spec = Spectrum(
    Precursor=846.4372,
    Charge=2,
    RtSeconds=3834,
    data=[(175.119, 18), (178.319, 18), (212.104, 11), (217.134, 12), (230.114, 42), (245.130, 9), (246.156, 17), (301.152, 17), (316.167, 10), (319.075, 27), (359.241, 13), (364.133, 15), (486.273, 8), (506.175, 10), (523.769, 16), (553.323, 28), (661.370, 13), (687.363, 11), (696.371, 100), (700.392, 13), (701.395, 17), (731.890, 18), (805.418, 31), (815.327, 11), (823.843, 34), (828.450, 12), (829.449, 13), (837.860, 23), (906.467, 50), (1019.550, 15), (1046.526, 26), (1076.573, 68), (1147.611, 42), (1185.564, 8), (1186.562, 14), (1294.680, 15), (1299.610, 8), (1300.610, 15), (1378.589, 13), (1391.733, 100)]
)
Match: SAAAPFAGLTGSGATLSGR
Conf.: confident, 99%
Mods: none
Calculated monoisotopic mass: 1690.8638 Da
Precursor mass error: -2.4 ppm
Intensity explained: 63%
Observed mass: 1690.860 Da
Explained peaks:
* 175.119 = y1 +R
* 661.370 = y7
* 805.418 = y9 +GS
* 906.467 = y10 +T
* 1019.550 = y11 +L
* 1076.573 = y12 +G
* 1147.611 = y13 +A
* 1294.680 = y14 +F
* 1391.733 = y15 +P
* 696.371 = y15++
* 731.890 = y16++ +A
* 230.114 = b3 +SAA
* 301.152 = b4 +A
* 687.363 = y15-H2O++
* 212.104 = b3-H2O
* 217.134 = internal PF-CO
* 245.130 = internal PF
* 316.167 = internal APF
* 486.273 = internal PFAGL
Probable co-eluting peptide: C[Nethylmaleimide]YNC[Nethylmaleimide]QQFGHIAR (2+), giving y2 246.156, y3 359.241, b3 506.175, y5 553.323, y6 700.392, y7 828.450

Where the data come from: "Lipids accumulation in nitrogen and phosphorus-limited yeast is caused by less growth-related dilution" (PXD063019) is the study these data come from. The study's record names Yarrowia lipolytica and Rhodotorula toruloides. Peptides were generated by digestion with trypsin. MS/MS fragmentation: HCD.